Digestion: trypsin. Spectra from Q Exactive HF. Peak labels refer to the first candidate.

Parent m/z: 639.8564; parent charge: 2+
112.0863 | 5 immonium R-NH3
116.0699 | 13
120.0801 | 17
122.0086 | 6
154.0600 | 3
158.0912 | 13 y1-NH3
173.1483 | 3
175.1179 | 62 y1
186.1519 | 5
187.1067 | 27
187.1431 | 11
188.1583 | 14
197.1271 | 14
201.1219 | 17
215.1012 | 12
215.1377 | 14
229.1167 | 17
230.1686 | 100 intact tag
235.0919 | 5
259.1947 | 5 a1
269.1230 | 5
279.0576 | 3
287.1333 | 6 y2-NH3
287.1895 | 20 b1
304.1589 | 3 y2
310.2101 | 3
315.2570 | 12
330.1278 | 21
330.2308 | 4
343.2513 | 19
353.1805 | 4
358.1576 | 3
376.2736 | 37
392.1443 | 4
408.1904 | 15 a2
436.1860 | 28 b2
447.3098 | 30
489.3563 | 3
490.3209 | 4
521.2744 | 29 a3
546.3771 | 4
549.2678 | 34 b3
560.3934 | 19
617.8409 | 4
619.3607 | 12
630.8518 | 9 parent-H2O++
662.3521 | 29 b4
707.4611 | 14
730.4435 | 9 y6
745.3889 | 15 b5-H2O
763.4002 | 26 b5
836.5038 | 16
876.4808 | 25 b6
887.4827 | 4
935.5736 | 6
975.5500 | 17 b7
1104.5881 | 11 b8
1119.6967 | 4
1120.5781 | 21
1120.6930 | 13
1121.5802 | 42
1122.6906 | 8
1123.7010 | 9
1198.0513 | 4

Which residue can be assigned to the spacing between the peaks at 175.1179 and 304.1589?
The gap equals 129.0410 and corresponds to glutamate (E), which has a residue mass of 129.0426.

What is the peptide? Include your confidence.
(tmt)-GC(mmts)ILTLVER [99%]

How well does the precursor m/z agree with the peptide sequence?
Theoretical m/z = 639.8592, thus error = -4.4 ppm.